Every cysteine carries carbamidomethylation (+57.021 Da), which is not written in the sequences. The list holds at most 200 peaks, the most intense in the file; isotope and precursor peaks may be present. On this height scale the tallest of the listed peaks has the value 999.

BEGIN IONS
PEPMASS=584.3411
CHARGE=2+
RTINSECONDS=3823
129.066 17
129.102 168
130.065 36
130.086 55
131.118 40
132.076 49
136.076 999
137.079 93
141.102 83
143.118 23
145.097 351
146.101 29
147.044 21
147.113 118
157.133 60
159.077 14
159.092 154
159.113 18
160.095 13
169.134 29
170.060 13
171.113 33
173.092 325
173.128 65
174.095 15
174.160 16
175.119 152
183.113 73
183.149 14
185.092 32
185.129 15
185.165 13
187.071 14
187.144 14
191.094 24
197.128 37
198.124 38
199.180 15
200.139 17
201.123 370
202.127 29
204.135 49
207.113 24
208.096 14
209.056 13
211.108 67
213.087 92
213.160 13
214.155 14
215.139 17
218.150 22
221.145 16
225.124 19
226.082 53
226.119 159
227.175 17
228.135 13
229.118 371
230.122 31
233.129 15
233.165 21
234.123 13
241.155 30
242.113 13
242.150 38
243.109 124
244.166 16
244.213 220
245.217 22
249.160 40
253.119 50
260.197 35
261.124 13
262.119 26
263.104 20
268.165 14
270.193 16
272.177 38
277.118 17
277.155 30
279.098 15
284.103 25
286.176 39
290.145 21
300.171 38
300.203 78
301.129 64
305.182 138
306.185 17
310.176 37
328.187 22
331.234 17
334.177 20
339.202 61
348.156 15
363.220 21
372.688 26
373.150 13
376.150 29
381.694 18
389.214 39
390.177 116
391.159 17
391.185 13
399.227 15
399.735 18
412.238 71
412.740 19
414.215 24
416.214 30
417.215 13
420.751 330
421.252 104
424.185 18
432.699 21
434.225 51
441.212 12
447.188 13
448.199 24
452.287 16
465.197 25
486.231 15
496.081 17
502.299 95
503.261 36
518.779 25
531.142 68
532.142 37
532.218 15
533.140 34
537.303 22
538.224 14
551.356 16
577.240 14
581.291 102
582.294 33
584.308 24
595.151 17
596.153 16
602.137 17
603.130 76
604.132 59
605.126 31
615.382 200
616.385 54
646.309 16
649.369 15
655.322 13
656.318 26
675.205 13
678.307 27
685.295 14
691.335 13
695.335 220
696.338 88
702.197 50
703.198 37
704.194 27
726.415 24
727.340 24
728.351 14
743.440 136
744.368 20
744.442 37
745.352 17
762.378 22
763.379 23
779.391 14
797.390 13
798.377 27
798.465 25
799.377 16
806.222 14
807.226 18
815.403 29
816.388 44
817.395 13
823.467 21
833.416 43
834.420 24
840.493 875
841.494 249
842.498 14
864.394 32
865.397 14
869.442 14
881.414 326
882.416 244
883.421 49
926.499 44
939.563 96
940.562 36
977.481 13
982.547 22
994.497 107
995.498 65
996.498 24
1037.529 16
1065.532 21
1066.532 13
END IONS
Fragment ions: 175.119 y1; 290.145 y2; 389.214 y3; 502.299 y4; 615.382 y5; 743.440 y6; 840.493 y7; 420.751 y7 2+; 939.563 y8; 229.118 b2; 328.187 b3; 726.415 y6-NH3; 363.220 y6-H2O 2+; 823.467 y7-NH3; 412.238 y7-NH3 2+; 211.108 b2-H2O; 310.176 b3-H2O; 201.123 a2; 339.202 int PQL; 452.287 int PQLL; 551.356 int PQLLV; 202.127 a2 isotope; 230.122 b2 isotope; 412.740 y7-NH3 2+ isotope; 421.252 y7 2+ isotope; 616.385 y5 isotope; 744.442 y6 isotope; 841.494 y7 isotope; 842.498 y7 2nd isotope; 940.562 y8 isotope
What it could be: {"EVVPQLLVDR": "high, 99%"}
PTMs: none; Mass error: +1.5 ppm; Cleavages seen: 8 of 9; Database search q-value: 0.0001; Protein: Endoplasmic reticulum-Golgi intermediate compartment protein 3 (EHI_182970, C4LV74); Protein positions: 47-56; Species: Entamoeba histolytica; Precursor neutral mass: 1166.668 Da
Likely also present: TAIWNFETGK, 2+, precursor 583.80. Ions: 147.113 y1; 173.092 b2; 204.135 y2; 286.176 b3; 305.182 y3; 434.225 y4; 581.291 y5; 695.335 y6; 881.414 y7; 994.497 y8; 1065.532 y9

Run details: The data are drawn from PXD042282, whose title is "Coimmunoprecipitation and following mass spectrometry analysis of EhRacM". The sample material stems from Entamoeba histolytica HM-1:IMSS. Conditions of this sample: strain: HM-1:IMSS; material: trophozoites; genotype: HA-EhRacM overexpression; treatment: DSP crosslinking; medium: BIS medium; extract: anti-HA co-immunoprecipitation eluate. Protease for the digest: trypsin. Acquired on Orbitrap Fusion Lumos.